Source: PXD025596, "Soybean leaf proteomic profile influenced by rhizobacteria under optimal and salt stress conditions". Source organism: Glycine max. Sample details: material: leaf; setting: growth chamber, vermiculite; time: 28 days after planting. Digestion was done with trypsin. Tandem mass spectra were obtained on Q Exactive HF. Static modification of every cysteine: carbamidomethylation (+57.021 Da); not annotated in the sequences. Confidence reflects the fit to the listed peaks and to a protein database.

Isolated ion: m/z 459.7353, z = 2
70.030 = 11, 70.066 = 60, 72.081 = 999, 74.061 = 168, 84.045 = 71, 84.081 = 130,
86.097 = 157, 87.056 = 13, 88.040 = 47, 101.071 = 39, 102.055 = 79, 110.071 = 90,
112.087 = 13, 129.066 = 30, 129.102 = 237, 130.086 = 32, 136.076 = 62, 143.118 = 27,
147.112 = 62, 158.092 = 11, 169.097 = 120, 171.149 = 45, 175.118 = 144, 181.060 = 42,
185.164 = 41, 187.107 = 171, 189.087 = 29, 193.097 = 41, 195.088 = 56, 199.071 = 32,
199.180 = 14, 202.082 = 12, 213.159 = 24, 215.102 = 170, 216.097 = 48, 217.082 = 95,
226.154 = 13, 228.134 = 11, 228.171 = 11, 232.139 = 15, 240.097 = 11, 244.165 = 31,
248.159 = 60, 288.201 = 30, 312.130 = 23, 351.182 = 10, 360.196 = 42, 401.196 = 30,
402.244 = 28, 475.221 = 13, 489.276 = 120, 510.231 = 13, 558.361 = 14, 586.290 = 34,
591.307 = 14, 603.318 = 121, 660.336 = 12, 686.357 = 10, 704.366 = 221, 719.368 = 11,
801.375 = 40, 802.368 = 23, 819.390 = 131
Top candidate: VDTNSNLR, 0.99
Mods: none | Theoretical neutral mass: 917.4567 Da | Mass error: -0.7 ppm | Backbone bonds with an ion: 7 of 7 | Order not shown by the fragments: none
Peak labels:
70.030 = 11 ?, 70.066 = 60 ?, 72.081 = 999 imm. V, 74.061 = 168 imm. T, 84.045 = 71 ?, 84.081 = 130 ?,
86.097 = 157 imm. L/I, 87.056 = 13 imm. N, 88.040 = 47 imm. D, 101.071 = 39 ?, 102.055 = 79 ?, 110.071 = 90 ?,
112.087 = 13 imm. R-NH3, 129.066 = 30 ?, 129.102 = 237 ?, 130.086 = 32 ?, 136.076 = 62 ?, 143.118 = 27 ?,
147.112 = 62 ?, 158.092 = 11 y1-NH3, 169.097 = 120 ?, 171.149 = 45 ?, 175.118 = 144 y1, 181.060 = 42 ?,
185.164 = 41 ?, 187.107 = 171 a2, 189.087 = 29 internal-DT-CO, 193.097 = 41 ?, 195.088 = 56 ?, 199.071 = 32 internal-DT-H2O,
199.180 = 14 ?, 202.082 = 12 internal-NS, 213.159 = 24 ?, 215.102 = 170 b2, 216.097 = 48 internal-TN, 217.082 = 95 internal-DT,
226.154 = 13 ?, 228.134 = 11 internal-NL, 228.171 = 11 ?, 232.139 = 15 ?, 240.097 = 11 ?, 244.165 = 31 ?,
248.159 = 60 ?, 288.201 = 30 y2, 312.130 = 23 ?, 351.182 = 10 ?, 360.196 = 42 ?, 401.196 = 30 y7-H2O^2,
402.244 = 28 y3, 475.221 = 13 ?, 489.276 = 120 y4, 510.231 = 13 ?, 558.361 = 14 ?, 586.290 = 34 y5-NH3,
591.307 = 14 ?, 603.318 = 121 y5, 660.336 = 12 ?, 686.357 = 10 y6-H2O, 704.366 = 221 y6, 719.368 = 11 ?,
801.375 = 40 y7-H2O, 802.368 = 23 y7-NH3, 819.390 = 131 y7